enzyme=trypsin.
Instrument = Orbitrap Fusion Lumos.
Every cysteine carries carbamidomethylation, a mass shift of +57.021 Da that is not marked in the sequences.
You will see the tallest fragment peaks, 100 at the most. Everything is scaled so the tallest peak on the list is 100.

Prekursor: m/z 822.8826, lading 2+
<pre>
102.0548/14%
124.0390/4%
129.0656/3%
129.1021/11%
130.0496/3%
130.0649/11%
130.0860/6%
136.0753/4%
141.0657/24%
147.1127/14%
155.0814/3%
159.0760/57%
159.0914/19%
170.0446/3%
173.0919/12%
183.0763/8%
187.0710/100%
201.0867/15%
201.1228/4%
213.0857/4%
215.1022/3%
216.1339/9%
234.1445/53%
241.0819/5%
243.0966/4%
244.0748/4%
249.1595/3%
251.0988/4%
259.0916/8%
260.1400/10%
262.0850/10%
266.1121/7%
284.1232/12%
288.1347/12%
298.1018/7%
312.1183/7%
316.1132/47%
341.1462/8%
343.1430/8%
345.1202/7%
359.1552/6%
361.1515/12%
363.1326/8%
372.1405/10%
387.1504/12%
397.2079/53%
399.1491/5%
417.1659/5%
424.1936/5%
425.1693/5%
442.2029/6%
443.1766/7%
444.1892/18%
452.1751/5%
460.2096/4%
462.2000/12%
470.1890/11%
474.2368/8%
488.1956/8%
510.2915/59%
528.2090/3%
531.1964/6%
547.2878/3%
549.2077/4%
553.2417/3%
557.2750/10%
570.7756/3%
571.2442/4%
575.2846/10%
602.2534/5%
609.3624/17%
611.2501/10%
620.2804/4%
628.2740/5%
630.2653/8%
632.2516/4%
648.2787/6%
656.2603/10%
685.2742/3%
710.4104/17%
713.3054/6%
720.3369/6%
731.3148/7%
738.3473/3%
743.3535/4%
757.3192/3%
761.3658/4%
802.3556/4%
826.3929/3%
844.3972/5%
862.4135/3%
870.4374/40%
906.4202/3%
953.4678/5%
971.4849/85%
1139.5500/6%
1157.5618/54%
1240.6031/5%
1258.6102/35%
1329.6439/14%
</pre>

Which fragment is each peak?
| m/z | ion |
|---|---|
| 147.1127 | y1 +K |
| 234.1445 | y2 +S |
| 397.2079 | y3 +Y |
| 510.2915 | y4 +L |
| 609.3624 | y5 +V |
| 710.4104 | y6 +T |
| 870.4374 | y7 +C |
| 971.4849 | y8 +T |
| 1157.5618 | y9 +W |
| 1258.6102 | y10 +T |
| 1329.6439 | y11 +A |
| 187.0710 | b2 +GE |
| 316.1132 | b3 +E |
| 387.1504 | b4 +A |
| 488.1956 | b5 +T |
| 129.1021 | y1-H2O |
| 130.0860 | y1-NH3 |
| 216.1339 | y2-H2O |
| 953.4678 | y8-H2O |
| 1139.5500 | y9-H2O |
| 570.7756 | y9-NH3++ |
| 1240.6031 | y10-H2O |
| 298.1018 | b3-H2O |
| 470.1890 | b5-H2O |
| 656.2603 | b6-H2O |
| 757.3192 | b7-H2O |
| 159.0760 | a2 |
| 359.1552 | a4 |
| 155.0814 | internal AT-H2O |
| 173.0919 | internal AT |
| 183.0763 | internal EA-H2O |
| 201.0867 | internal EA |
| 201.1228 | internal TV |
| 241.0819 | internal EE-H2O |
| 244.0748 | internal TC-H2O |
| 259.0916 | internal EE |
| 260.1400 | internal TW-CO |
| 262.0850 | internal TC |
| 288.1347 | internal TW |
| 343.1430 | internal CTV-H2O |
| 345.1202 | internal TCT-H2O |
| 361.1515 | internal CTV |
| 363.1326 | internal TCT |
| 462.2000 | internal TCTV |
| 474.2368 | internal CTVL |
| 549.2077 | internal TWTC |
| 102.0548 | imm(E) |
| 136.0753 | imm(Y) |
| 159.0914 | imm(W) |

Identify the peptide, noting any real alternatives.
1. GEEATWTCTVLYSK	99%

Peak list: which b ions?
b2, b3, b4 and b5.

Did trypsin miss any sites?
No.

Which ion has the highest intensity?
The signal at m/z 187.0710 is annotated b2: the first 2 residues (GE), charge 1+.

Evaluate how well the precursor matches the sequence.
With a calculated m/z of 822.8823, the error comes to +0.3 ppm.